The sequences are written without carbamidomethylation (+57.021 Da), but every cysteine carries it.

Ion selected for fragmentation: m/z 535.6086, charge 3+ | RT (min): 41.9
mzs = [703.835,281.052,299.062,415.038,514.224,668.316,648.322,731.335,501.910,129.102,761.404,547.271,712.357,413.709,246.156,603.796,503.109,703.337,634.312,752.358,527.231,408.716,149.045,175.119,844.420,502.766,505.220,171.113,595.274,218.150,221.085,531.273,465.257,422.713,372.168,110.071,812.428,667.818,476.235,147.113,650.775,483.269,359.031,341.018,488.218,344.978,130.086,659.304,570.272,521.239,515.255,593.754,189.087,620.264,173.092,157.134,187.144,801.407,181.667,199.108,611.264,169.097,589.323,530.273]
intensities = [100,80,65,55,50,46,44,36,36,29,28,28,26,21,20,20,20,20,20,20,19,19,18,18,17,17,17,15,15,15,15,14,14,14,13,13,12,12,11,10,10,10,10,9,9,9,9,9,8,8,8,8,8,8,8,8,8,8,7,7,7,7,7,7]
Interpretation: DTDRDKILTAEEAK
Probability correct: 99%
PTMs: none
Formula: C66H113N19O27
Calculated mass: 1603.8053 Da
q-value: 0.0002
Protein match: ATP-dependent Clp protease proteolytic subunit 2 (clpP2, P9WPC3)
Labelled peaks:
129.10,y1-18
130.09,y1-17
147.11,y1
189.09,a2
218.15,y2
413.71,b7-18^2
422.71,b7^2
476.24,y4
547.27,y5
648.32,y6
703.34,a6
731.34,b6
761.40,y7
844.42,b7

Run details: Derived from Mycobacterium tuberculosis H37Rv. Proteins were proteolysed with trypsin. Spectrometer: Orbitrap Eclipse.